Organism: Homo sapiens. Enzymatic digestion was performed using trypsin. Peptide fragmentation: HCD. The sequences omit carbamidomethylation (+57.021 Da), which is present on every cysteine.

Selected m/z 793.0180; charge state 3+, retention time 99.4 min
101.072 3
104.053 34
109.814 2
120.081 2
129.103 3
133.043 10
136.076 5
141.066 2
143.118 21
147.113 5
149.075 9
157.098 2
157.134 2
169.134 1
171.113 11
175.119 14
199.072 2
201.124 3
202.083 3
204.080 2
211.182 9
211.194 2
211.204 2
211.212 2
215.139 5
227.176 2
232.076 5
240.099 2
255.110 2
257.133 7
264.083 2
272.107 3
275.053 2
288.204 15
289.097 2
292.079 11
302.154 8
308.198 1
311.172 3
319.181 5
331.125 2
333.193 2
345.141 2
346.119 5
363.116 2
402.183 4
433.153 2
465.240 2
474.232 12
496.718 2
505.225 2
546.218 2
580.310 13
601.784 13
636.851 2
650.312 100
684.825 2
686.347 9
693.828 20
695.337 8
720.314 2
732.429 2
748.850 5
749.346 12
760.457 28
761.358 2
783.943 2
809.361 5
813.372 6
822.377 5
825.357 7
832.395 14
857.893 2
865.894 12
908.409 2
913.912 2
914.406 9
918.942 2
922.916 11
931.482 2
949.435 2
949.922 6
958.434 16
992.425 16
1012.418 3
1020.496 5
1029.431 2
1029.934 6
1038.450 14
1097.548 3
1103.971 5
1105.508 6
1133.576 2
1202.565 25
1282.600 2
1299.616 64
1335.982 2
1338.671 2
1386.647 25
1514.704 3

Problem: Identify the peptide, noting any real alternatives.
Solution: GLMCANSQ(+0.98)QSPPLCHDYELR
Assignment confidence: 85%
Not ruled out: GLMCANSQQ(+0.98)SPPLCHDYELR [10%]
These differ only in where the modification sits.

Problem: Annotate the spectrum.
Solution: 101.07 is immonium Q; 104.05 is immonium M; 133.04 is immonium C(cam); 136.08 is immonium Y; 143.12 is a2+; 171.11 is b2+; 175.12 is y1+; 202.08 is int. NS; 204.08 is int. CA-CO; 232.08 is int. CA; 264.08 is int. MC-CO; 288.20 is y2+; 292.08 is int. MC; 302.15 is b3+; 308.20 is int. PPL; 331.13 is int. NSQ(+0.98); 345.14 is int. SQ(+0.98)Q; 346.12 is int. CAN; 363.12 is int. MCA; 433.15 is int. CANS; 496.72 is y7++; 580.31 is y4+; 601.78 is y9++; 650.31 is y10++; 684.83 is y11-H2O++; 693.83 is y11++; 695.34 is y5+; 720.31 is int. PPLCHD; 748.85 is y12-H2O++; 749.35 is y12-NH3++; 813.37 is y13-H2O++; 822.38 is y13++; 832.40 is y6+; 865.89 is y14++; 913.91 is y15-H2O++; 914.41 is y15-NH3++; 922.92 is y15++; 949.44 is y16-H2O++; 949.92 is y16-NH3++; 958.43 is y16++; 992.43 is y7+; 1029.93 is y17-NH3++; 1038.45 is y17++; 1103.97 is y18++; 1105.51 is y8+; 1202.57 is y9+; 1282.60 is y10-NH3+; 1299.62 is y10+; 1386.65 is y11+; 1514.70 is y12+